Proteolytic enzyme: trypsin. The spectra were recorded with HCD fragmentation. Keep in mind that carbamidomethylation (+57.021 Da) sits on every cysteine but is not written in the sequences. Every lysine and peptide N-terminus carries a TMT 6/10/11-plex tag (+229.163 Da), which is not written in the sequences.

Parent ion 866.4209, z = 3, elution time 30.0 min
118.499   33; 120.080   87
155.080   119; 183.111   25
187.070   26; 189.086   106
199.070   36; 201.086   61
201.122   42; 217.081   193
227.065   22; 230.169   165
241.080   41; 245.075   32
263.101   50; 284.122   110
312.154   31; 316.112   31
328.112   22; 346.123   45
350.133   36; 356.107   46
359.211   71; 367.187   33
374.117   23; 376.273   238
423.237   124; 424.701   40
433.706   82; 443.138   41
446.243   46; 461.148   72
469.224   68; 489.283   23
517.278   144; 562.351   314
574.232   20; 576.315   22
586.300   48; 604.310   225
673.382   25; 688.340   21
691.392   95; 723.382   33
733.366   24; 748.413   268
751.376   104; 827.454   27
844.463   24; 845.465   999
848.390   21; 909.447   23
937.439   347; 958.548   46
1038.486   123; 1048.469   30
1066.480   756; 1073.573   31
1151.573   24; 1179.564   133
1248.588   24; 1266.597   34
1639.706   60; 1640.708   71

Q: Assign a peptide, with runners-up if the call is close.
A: {"ESASFDAEISEEDIPGEWK": "99%"}

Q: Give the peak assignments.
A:
120.080: imm. F
155.080: int(PG)
183.111: int(IS-18)
187.070: int(DA)
189.086: int(SE-28)
199.070: int(SE-18)
201.086: int(AE)
201.122: int(IS)
217.081: int(SE)
227.065: int(ED-18)
230.169: whole tag
245.075: int(ED)
263.101: int(FD)
284.122: int(PGE)
316.112: int(DAE)
328.112: int(SEE-18)
346.123: int(SEE)
350.133: int(SFD)
356.107: int(EED-18)
359.211: b1
374.117: int(EED)
376.273: y1
423.237: y5(2+)
446.243: b2
461.148: int(SEED)
489.283: a3
517.278: b3
562.351: y2
576.315: a4
586.300: b4-18
604.310: b4
673.382: y3-18
691.392: y3
723.382: a5
733.366: b5-18
748.413: y4
751.376: b5
827.454: y5-18
845.465: y5
848.390: b6-18
909.447: a7
937.439: b7
958.548: y6
1038.486: a8
1048.469: b8-18
1066.480: b8
1073.573: y7
1151.573: a9
1179.564: b9
1248.588: b10-18
1266.597: b10
1639.706: b13
1640.708: b13+i

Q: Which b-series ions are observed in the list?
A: b1, b2, b3, b4, b5, b7, b8, b9, b10 and b13.

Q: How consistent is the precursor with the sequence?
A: From the calculated m/z, 866.4268, an error of -6.8 ppm follows.

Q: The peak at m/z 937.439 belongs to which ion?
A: The peak at m/z 937.439 belongs to b7, i.e. the first 7 residues (ESASFDA), charge 1+.